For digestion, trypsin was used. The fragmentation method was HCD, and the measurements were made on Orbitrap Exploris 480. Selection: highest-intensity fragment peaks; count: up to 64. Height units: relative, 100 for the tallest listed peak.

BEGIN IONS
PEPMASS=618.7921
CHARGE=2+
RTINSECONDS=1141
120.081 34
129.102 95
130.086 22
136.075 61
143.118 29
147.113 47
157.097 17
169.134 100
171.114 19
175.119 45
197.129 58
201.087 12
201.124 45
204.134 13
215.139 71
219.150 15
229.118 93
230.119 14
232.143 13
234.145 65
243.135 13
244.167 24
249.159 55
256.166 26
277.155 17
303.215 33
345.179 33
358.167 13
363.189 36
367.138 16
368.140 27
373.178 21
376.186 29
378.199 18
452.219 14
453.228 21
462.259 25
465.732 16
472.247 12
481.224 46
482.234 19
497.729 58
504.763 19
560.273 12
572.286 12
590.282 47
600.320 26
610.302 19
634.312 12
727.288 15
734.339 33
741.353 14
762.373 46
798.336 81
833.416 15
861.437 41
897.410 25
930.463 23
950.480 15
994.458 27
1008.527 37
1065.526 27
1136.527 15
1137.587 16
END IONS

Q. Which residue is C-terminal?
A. K = lysine.

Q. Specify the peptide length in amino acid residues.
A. It contains 12 residues.

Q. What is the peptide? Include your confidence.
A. EIPVASM[+15.9949]DSSGK
P(correct): 99%

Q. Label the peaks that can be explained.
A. 129.10 = y1-H2O; 130.09 = y1-NH3; 147.11 = y1; 204.13 = y2; 215.14 = a2; 243.14 = b2; 378.20 = y4; 465.73 = y10-CH4SO^2+; 497.73 = y10^2+; 727.29 = y7; 734.34 = y8-CH4SO; 798.34 = y8; 897.41 = y9; 930.46 = y10-CH4SO; 994.46 = y10

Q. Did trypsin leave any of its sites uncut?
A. Count: 0.

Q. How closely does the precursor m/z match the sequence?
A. Taking 618.7925 as the calculated m/z, the error equals -0.6 ppm.